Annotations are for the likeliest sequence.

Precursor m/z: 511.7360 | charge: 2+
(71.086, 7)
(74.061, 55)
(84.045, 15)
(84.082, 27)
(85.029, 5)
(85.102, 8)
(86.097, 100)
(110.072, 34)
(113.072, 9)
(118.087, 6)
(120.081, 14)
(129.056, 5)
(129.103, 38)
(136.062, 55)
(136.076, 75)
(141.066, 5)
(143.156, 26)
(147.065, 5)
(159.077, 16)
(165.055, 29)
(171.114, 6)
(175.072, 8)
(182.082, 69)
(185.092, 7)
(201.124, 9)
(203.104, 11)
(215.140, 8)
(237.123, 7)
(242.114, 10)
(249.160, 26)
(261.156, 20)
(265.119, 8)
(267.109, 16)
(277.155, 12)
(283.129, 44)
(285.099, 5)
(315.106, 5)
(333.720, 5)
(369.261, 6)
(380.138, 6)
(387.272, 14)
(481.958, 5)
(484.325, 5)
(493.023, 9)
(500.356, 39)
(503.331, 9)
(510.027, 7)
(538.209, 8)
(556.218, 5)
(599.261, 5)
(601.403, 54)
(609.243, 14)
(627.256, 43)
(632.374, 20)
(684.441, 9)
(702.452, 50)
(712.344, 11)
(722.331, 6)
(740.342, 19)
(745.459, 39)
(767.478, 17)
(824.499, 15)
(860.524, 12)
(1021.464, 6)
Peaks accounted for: 86.097 L/I immonium; 136.076 Y immonium; 182.082 y1; 74.061 T immonium; 283.129 y2; 627.256 b6; 110.072 H immonium; 740.342 b7; 267.109 b2; 84.045 E-H2O immonium; 609.243 b6-H2O; 712.344 a7; 265.119 y2-H2O; 538.209 b5-H2O; 380.138 b3-H2O; 722.331 b7-H2O; 556.218 b5; 599.261 a6
Candidate sequences:
1) HEMGTAITY 0.99
Modifications: none | Chemical formula: C44H67N11O15S | Theoretical neutral mass: 1021.4539 Da | Protein's organism: Homo sapiens

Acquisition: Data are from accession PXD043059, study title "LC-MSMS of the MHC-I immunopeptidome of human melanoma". Biological source: Homo sapiens. Sample conditions: extract: MHC class I immunoprecipitated peptides. Keep in mind that nobody digested this sample with a protease before measuring it. MS instrument: orbitrap.